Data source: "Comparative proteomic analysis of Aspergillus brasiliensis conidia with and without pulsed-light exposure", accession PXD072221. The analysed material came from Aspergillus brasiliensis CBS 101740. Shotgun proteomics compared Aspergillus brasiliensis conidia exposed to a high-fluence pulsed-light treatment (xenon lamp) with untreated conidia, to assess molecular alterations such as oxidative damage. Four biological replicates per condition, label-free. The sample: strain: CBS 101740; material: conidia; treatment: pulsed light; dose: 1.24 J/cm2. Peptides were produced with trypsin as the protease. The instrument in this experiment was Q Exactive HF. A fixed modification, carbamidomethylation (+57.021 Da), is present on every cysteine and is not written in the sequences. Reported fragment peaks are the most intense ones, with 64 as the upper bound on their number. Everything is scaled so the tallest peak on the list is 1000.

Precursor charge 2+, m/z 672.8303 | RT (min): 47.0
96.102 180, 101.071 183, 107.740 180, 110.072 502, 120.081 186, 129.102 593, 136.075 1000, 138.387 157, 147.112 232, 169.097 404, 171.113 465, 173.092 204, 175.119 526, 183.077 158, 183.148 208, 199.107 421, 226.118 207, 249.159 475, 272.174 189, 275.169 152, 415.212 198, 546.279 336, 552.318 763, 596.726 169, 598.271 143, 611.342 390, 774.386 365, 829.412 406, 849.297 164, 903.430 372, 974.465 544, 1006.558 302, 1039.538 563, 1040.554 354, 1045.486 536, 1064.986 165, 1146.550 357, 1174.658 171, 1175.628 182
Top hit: TPTAAELDNAWR
Confidence in the match: 0.99
Modified residues: none; Chemical formula: C58H89N17O20; Theoretical neutral mass: 1343.6470 Da; Intensity explained: 27%; Bond coverage: 6 of 11; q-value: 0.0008; Source protein: RRM domain-containing protein (ASPBRDRAFT_59357, A0A1L9U5H6); Precursor neutral mass: 1343.646 Da; Residues whose order the peaks leave open: T1-P2, T3-A4, L7-D8, N9-W11
Fragment matches: 171.113 = a2, 175.119 = y1, 199.107 = b2, 415.212 = y3-NH3, 546.279 = y4, 774.386 = y6, 903.430 = y7, 974.465 = y8, 1146.550 = y10